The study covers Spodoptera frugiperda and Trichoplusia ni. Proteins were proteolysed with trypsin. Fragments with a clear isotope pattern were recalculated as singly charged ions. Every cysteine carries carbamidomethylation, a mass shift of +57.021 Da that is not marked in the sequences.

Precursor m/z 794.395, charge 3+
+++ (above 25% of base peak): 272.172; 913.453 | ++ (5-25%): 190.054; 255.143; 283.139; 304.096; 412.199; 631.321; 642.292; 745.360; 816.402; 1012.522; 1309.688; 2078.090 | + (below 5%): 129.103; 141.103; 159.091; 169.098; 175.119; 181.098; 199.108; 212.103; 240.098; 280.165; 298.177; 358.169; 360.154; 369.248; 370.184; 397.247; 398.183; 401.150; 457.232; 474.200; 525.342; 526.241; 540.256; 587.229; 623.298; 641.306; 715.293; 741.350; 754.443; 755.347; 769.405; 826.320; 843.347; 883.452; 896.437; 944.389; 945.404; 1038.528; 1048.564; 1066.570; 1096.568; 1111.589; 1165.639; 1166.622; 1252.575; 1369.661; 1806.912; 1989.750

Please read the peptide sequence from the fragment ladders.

With a charge of 3+, the precursor at m/z 794.395 amounts to 2380.163 Da as a neutral molecule.

y series (read from the C-terminus; start 19.018, water plus a proton):
y1 175.119: +156.101 = R
y2 272.172: +97.053 = P
y? 631.321: +359.149 = an unresolved gap
y? 745.360: +114.039 = N
y? 816.402: +71.042 = A
y? 913.453: +97.051 = P
y? 1012.522: +99.069 = V
y? 1111.589: +99.067 = V
y? 1309.688: +198.099 = a gap that may be P + T (this step gives no order)
y? 2078.090: +768.402 = an unresolved gap
Intact peptide (MH+) less the final y ion: 303.08 = an unresolved gap

b ladder, starting at 1.007 for a proton, read from the N-terminus:
b1 190.054: +189.047 = M(+15.99) with the terminal +42.01
b2 304.096: +114.042 = N
b3 401.150: +97.054 = P
b4 587.229: +186.079 = W
b5 715.293: +128.064 = Q
b6 843.347: +128.054 = Q
b7 944.389: +101.042 = T
b? 1369.661: +425.272 = an unresolved gap

From b 944.389, y 1309.688 and the neutral mass: 128.10 = K

Partial sequence: [Acetyl]-M[Oxidation]NPWQQTK[198.099]VVPAN[359.149]PR.

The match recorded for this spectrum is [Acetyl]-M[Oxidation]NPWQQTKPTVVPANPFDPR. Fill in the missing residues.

198.099: PT, 198.100 by calculation
359.149: PFD, 359.148 by calculation
The peptide's calculated mass is 2380.163 Da.

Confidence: 99%
Assignments: 175.119 = y1; 272.172 = y2; 631.321 = y5; 745.360 = y6; 816.402 = y7; 913.453 = y8; 457.232 = y8(2+); 1012.522 = y9; 1111.589 = y10; 1309.688 = y12; 2078.090 = y18; 1096.568 = y19(2+); 190.054 = b1; 304.096 = b2; 401.150 = b3; 587.229 = b4; 715.293 = b5; 843.347 = b6; 944.389 = b7; 1369.661 = b11; 255.143 = y2-NH3; 896.437 = y8-NH3; 240.098 = b2-CH4SO; 826.320 = b6-NH3; 1252.575 = b10-H2O; 141.103 = int(PA-CO); 169.098 = int(PA); 181.098 = int(PT-H2O); 199.108 = int(PT); 212.103 = int(NP); 280.165 = int(PTV-H2O); 283.139 = int(PAN); 298.177 = int(PTV); 360.154 = int(PFD); 397.247 = int(PTVV); 398.183 = int(NPW); 412.199 = int(PWQ); 474.200 = int(NPFD); 526.241 = int(NPWQ); 540.256 = int(PWQQ); 641.306 = int(PWQQT); 642.292 = int(PANPFD); 769.405 = int(PWQQTK); 159.091 = W immonium